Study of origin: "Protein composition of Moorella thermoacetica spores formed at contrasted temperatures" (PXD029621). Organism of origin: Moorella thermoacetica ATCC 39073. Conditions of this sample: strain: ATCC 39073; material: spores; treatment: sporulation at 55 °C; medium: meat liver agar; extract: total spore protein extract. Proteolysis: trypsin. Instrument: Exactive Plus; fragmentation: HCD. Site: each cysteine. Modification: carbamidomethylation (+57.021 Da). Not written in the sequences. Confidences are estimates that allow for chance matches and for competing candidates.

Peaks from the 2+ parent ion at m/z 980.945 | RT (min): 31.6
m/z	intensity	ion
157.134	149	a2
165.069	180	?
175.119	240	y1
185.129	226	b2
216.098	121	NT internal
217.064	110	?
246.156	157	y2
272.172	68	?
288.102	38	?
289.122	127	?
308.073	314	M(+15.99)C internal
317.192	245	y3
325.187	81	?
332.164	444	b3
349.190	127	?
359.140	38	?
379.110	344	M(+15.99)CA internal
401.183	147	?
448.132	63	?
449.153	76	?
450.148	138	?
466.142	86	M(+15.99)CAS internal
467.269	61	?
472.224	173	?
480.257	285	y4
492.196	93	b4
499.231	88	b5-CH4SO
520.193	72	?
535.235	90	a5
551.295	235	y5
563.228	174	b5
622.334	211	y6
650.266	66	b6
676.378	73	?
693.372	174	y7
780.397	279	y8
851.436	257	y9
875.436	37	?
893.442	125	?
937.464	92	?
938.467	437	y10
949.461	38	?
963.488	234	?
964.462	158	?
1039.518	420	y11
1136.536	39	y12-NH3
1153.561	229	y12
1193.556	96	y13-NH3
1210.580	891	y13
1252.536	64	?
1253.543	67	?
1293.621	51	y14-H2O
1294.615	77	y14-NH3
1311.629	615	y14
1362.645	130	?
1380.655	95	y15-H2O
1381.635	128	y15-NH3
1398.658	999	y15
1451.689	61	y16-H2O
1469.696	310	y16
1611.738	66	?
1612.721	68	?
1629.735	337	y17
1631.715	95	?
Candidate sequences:
* AIM(+15.99)CASTGNTSASAAAYAAR | 0.99
Molecular formula: C78H129N25O30S2
Theoretical neutral mass: 1959.8779 Da
Share of listed intensity explained: 77%
Bonds covered: 18 of 19
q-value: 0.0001